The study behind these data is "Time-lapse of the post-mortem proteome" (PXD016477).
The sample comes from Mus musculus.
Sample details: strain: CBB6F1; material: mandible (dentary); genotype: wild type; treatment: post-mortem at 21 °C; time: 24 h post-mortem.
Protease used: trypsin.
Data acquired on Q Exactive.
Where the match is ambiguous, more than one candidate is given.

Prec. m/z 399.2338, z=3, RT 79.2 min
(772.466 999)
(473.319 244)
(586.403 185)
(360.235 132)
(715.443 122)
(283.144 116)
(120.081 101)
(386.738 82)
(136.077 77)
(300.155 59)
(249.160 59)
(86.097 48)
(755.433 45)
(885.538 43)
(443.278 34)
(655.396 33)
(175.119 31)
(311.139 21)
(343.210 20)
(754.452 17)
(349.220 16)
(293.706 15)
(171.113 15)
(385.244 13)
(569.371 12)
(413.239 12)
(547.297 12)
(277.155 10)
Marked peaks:
| m/z | ion |
|---|---|
| 86.097 | immonium L/I |
| 120.081 | immonium F |
| 136.077 | immonium Y |
| 171.113 | int. IG |
| 175.119 | y1 |
| 249.160 | int. YI-28 |
| 277.155 | int. YI |
| 283.144 | a2 |
| 293.706 | y5^2 |
| 300.155 | int. IGE |
| 311.139 | b2 |
| 343.210 | y3-17 |
| 349.220 | y6-18^2 |
| 360.235 | y3 |
| 386.738 | y7^2 |
| 413.239 | int. IGEI |
| 443.278 | y8^2 |
| 473.319 | y4 |
| 569.371 | y5-17 |
| 586.403 | y5 |
| 715.443 | y6 |
| 754.452 | y7-18 |
| 755.433 | y7-17 |
| 772.466 | y7 |
Best candidate: FYIGEIIGKR (firm)
Theoretical neutral mass: 1194.6761 Da
Matched intensity: 96%
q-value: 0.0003
From protein: ATP synthase F(0) complex subunit g, mitochondrial (Atp5mg, Q9CPQ8)
Protein positions: 87-96
Observed mass: 1194.680 Da